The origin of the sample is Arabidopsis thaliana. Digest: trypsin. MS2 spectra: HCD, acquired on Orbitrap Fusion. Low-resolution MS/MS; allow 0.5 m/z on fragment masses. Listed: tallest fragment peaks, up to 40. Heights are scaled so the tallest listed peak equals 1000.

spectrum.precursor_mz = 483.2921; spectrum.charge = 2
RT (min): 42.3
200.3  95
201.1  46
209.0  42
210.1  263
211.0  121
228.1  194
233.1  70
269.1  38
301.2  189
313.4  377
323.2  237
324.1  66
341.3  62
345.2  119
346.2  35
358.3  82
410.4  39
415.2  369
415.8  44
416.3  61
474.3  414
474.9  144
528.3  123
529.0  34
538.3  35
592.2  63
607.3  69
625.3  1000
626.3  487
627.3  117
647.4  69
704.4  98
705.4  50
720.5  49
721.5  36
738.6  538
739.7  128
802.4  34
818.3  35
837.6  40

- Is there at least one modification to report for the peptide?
  No.

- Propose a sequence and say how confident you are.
  QVLPIGGPGK
Assignment confidence: 0.99

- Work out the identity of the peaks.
  m/z 625.3: y7
m/z 738.6: y8
m/z 626.3: y7 iso1
m/z 474.3: prec-H2O++
m/z 313.4: y7++ or a3
m/z 415.2: y5
m/z 210.1: b2-H2O
m/z 323.2: b3-H2O
m/z 228.1: b2
m/z 301.2: y3
m/z 739.7: y8 iso1
m/z 528.3: y6
m/z 358.3: y4
m/z 647.4: b7-H2O
m/z 341.3: b3
m/z 720.5: y8-H2O
m/z 837.6: y9
m/z 802.4: b9-NH3

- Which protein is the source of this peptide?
  Divinyl chlorophyllide a 8-vinyl-reductase, chloroplastic (DVR, Q1H537), residues 299 to 308 (not unique: other genes encoding it, 1).

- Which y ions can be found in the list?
  y3, y4, y5, y6, y7, y8 and y9.

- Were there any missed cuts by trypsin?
  No missed cleavages.